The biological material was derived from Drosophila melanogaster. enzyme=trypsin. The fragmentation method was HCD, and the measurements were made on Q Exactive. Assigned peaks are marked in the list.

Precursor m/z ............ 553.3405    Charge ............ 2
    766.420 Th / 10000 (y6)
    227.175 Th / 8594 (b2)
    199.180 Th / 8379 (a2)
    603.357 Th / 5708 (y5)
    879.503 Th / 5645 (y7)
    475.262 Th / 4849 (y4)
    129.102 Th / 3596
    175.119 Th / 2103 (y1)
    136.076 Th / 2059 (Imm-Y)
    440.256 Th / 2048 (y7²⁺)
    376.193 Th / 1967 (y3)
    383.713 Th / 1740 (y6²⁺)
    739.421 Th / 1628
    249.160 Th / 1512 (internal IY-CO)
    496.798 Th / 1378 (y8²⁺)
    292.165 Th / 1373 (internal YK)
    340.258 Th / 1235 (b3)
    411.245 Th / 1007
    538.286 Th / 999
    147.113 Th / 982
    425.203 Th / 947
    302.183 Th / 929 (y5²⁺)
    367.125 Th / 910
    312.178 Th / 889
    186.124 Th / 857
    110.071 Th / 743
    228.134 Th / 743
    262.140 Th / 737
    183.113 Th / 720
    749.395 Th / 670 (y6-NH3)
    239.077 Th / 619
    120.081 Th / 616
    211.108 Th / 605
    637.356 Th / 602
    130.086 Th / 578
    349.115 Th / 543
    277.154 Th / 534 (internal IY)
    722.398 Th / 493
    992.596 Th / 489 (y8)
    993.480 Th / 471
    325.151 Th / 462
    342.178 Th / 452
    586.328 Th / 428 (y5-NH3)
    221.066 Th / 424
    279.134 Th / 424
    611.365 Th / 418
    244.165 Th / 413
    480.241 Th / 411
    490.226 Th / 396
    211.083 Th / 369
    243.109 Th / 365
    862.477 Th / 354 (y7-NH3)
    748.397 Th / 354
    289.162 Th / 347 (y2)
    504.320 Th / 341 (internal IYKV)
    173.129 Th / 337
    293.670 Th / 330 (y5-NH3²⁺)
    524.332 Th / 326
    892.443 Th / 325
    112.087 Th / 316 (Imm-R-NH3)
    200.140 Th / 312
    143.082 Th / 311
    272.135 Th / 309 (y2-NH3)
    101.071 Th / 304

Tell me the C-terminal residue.
It is arginine (R).

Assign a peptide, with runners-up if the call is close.
LLIYKVSNR
Assignment confidence: 99%

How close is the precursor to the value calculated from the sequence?
Calculated m/z 553.3400 implies an error of +0.8 ppm.